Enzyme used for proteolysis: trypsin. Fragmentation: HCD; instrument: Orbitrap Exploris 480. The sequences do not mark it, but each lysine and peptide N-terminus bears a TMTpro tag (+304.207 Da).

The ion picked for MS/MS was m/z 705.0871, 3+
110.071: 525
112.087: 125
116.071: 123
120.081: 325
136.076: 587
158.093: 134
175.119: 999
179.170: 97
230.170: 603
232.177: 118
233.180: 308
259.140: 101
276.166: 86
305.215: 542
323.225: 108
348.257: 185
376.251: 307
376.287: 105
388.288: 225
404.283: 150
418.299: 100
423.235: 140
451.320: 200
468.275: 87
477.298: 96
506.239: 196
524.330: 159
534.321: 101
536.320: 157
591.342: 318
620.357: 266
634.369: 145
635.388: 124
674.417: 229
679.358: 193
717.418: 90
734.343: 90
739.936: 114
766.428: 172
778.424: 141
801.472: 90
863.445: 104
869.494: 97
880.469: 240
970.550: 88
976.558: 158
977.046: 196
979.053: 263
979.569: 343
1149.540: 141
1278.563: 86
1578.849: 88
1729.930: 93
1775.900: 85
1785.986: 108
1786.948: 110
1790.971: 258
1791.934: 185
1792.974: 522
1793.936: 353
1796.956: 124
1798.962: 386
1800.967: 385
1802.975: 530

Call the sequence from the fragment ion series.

The neutral mass of the precursor (m/z 705.0871, 3+) is 2112.239 Da.

y series | from C-terminus | start H2O + H+ (19.018):
y1 175.119: +156.101 = R
y2 276.166: +101.047 = T
y3 423.235: +147.069 = F
y4 536.320: +113.085 = L/I
y5 635.388: +99.068 = V
y6 766.428: +131.040 = M
y7 880.469: +114.041 = N
From the last y ion up to MH+: 1232.78 = a gap that this step does not resolve

b-ion ladder, read starting at the N-terminus, from a single proton (1.007):
b1 376.251: +375.244 = A with the terminal +304.21
b2 477.298: +101.047 = T
b3 534.321: +57.023 = G
b4 591.342: +57.021 = G
b6 801.472: +210.130 = a gap (could be L/I + P, in either order)

b 801.472 plus y 880.469 differs from the neutral mass plus two protons by 432.31 = K(+304.21)

Partial sequence: ATGG[210.130]KNMVLFTR. Read L as L or I.

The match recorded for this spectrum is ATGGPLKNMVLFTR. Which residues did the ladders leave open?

PL accounts for the 210.130 gap (calc. 210.137).
Peptide mass: 2112.237 Da (calculated).

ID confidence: 99%
Ions assigned:
mz,ion
175.119,y1
305.215,tag ion
120.081,immonium F
591.342,b4
376.251,b1
880.469,y7
674.417,b8++
348.257,a1
766.428,y6
536.320,y4
423.235,y3
158.093,y1-NH3
112.087,immonium R-NH3
635.388,y5
739.936,b9++
863.445,y7-NH3
534.321,b3
259.140,y2-NH3
477.298,b2
801.472,b6
276.166,y2